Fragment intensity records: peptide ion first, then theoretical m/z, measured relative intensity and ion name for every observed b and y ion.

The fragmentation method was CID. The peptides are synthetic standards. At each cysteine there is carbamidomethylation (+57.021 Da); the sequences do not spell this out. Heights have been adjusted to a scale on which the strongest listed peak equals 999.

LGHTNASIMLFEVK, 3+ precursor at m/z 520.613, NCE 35
246.181	210	y2
297.653	30	b6 2+
308.172	10	b3
318.192	250	y5 2+
341.169	130	b7 2+
375.224	240	y3
383.712	839	y6 2+
397.711	549	b8 2+
409.219	20	b4
440.254	330	y7 2+
463.232	689	b9 2+
483.770	120	y8 2+
522.292	20	y4
576.310	20	y10 2+
593.308	80	b11 2+
594.299	130	b6
626.834	50	y11 2+
635.376	769	y5
657.829	190	b12 2+
681.331	340	b7
695.363	60	y12 2+
707.363	200	b13 2+
723.874	90	y13 2+
766.417	999	y6
794.416	350	b8
879.501	160	y7
925.456	170	b9
966.533	20	y8

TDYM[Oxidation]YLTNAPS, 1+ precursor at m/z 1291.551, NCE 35
690.244	10	b5
803.328	70	b6
904.376	50	b7
1018.419	80	b8
1075.476	10	y9
1089.456	999	b9
1186.509	10	b10

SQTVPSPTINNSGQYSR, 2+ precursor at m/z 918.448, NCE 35
317.146	20	b3
416.214	50	b4
425.214	20	y3
600.299	10	b6
610.294	30	y5
618.802	90	y11 2+
697.326	30	y6
710.844	569	y13 2+
760.379	130	y14 2+
811.369	90	y7
925.412	70	y8
1038.496	30	y9
1139.544	20	y10
1236.597	130	y11
1323.629	30	y12
1420.682	999	y13
1519.750	20	y14

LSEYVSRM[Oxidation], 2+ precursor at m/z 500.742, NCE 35
166.053	150	y1
201.123	190	b2
254.631	30	y4 2+
322.154	150	y2
330.166	130	b3
400.684	100	y6 2+
409.186	999	y3
418.219	30	b7 2+
444.200	210	y7 2+
493.229	140	b4
508.255	500	y4
592.298	260	b5
671.318	679	y5
679.330	40	b6
800.361	519	y6
835.431	430	b7
887.393	160	y7

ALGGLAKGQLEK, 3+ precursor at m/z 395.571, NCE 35
185.128	90	b2
387.229	30	y7 2+
472.282	20	y9 2+
500.793	999	y10 2+
557.335	50	y11 2+

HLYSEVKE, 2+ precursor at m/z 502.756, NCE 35
148.060	20	y1
251.150	500	b2
276.155	210	y2
296.153	10	y5 2+
315.648	20	b5 2+
365.182	20	b6 2+
375.224	430	y3
414.214	110	b3
429.229	60	b7 2+
434.227	30	y7 2+
591.298	110	y5
630.288	490	b5
729.357	999	b6
754.362	719	y6
857.452	120	b7
867.446	160	y7

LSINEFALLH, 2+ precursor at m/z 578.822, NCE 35
201.123	110	b2
269.161	100	y2
314.207	30	b3
365.200	40	y6 2+
382.245	370	y3
422.222	20	y7 2+
428.250	120	b4
453.282	440	y4
478.764	849	y8 2+
522.280	230	y9 2+
557.293	430	b5
600.350	749	y5
704.361	50	b6
729.393	440	y6
775.398	90	b7
843.436	999	y7
888.483	50	b8
956.520	539	y8
1001.567	70	b9
1043.552	180	y9

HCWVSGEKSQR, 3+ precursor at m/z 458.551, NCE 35
175.119	60	y1
242.592	10	b3 2+
259.656	80	y4 2+
292.126	10	b4 2+
298.097	240	b2
303.178	50	y2
324.177	20	y5 2+
335.642	70	b5 2+
352.688	130	y6 2+
390.210	539	y3
396.204	280	y7 2+
428.674	30	b7 2+
445.738	180	y8 2+
484.176	100	b3
518.305	250	y4
536.237	30	b9 2+
538.778	440	y9 2+
583.245	160	b4
600.267	40	b10 2+
618.793	999	y10 2+
647.347	50	y5
670.277	50	b5
704.369	140	y6
727.298	70	b6
791.401	240	y7
856.341	130	b7
890.469	70	y8

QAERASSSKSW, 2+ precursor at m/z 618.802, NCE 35
205.097	74	y1
292.129	259	y2
420.224	55	y3
454.733	74	y8 2+
473.241	185	b9 2+
485.247	74	b4
507.256	204	y4
516.757	999	b10 2+
519.254	55	y9 2+
554.773	55	y10 2+
556.284	37	b5
594.288	74	y5
643.316	55	b6
730.348	74	b7
752.357	19	y7
817.380	222	b8
908.458	19	y8
945.475	592	b9
1037.501	19	y9

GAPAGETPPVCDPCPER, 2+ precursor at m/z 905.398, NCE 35
401.214	40	y3
483.220	50	b6
584.267	220	b7
613.768	130	y10 2+
658.298	370	y5
664.292	30	y11 2+
681.320	10	b8
757.324	20	y13 2+
773.325	70	y6
841.369	909	y15 2+
877.441	70	b10
933.355	90	y7
1037.472	40	b11
1129.476	70	y9
1152.499	200	b12
1226.529	999	y10
1327.577	170	y11
1409.582	30	b14
1456.620	30	y12
1513.641	50	y13
1635.678	20	b16

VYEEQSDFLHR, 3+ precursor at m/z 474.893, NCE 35
175.119	20	y1
263.139	150	b2
286.669	20	y4 2+
312.178	30	y2
344.182	10	y5 2+
387.698	30	y6 2+
392.182	20	b3
425.262	20	y3
451.728	40	y7 2+
516.249	80	y8 2+
572.330	190	y4
580.770	999	y9 2+
649.283	10	b5
662.302	619	y10 2+
687.357	10	y5
774.389	20	y6
851.342	10	b7